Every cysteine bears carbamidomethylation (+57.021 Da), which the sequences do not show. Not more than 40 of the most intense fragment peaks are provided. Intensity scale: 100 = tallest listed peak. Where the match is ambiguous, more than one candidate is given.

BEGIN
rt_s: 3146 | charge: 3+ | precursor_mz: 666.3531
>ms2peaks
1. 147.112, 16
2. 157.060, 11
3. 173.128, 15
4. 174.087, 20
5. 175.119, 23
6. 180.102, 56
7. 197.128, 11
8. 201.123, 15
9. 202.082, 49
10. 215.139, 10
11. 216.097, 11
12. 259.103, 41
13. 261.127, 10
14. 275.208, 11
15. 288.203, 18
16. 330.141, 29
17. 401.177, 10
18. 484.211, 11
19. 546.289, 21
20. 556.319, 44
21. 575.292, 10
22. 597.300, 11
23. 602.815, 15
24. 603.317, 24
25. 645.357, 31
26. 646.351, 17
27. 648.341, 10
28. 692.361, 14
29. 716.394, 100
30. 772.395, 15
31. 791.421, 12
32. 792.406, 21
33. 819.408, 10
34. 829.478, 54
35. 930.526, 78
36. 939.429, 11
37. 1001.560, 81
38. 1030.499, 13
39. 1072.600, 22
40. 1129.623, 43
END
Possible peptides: {"KEGDYLIVGLHTDPAVNR": "60%"}
Neutral mass: 1996.037 Da
Interpreted peaks: 175.119 (y1), 556.319 (y5), 646.351 (y12(2+)), 772.395 (y7)
Probable co-eluting peptide: NSGAATIAVEELR [z=2] - 202.082 (b2), 259.103 (b3), 288.203 (y2), 330.141 (b4), 401.177 (b5), 546.289 (y4), 645.357 (y5), 716.394 (y6), 829.478 (y7), 930.526 (y8), 1001.560 (y9), 1072.600 (y10), 1129.623 (y11)

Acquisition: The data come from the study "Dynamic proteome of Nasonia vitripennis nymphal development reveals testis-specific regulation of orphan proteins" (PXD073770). The sample originates from Nasonia vitripennis. Protease used: trypsin. MS used: Q Exactive HF.